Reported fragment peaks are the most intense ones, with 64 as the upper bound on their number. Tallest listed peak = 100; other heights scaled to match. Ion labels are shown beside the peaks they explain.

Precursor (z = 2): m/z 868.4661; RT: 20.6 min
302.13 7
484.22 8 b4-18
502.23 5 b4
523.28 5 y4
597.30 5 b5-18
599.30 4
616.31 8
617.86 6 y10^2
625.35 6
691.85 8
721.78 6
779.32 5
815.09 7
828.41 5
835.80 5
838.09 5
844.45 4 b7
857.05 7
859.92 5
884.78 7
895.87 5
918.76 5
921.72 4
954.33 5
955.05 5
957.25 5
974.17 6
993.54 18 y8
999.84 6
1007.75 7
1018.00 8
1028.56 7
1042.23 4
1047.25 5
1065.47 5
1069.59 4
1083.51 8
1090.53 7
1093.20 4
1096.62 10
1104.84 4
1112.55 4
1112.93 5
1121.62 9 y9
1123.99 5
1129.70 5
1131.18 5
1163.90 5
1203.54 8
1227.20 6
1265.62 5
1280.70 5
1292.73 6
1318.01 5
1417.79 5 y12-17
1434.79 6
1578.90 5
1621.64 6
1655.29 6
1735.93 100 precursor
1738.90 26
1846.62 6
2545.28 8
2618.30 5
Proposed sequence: [Acetyl]-MQVTLKTLQQQTFK - 90%
Modifications: acetylation on the N-terminus
Elemental formula: C77H130N20O23S
Calculated mass: 1734.9338 Da
Error: -9.3 ppm
Matched intensity: 33%
Bonds covered: 5 of 13
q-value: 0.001
From protein: UV excision repair protein RAD23 homolog B (Rad23b, P54728)
Protein's organism: Mus musculus
Precursor neutral mass: 1734.918 Da
Residues whose order the peaks leave open: M1-T4, L8-Q10, Q11-K14

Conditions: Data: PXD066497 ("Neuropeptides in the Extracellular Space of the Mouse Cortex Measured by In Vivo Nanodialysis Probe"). The sample analysed here came from Mus musculus. Sample preparation did not include digestion with a protease. Measurements were performed with timsTOF Pro as the instrument.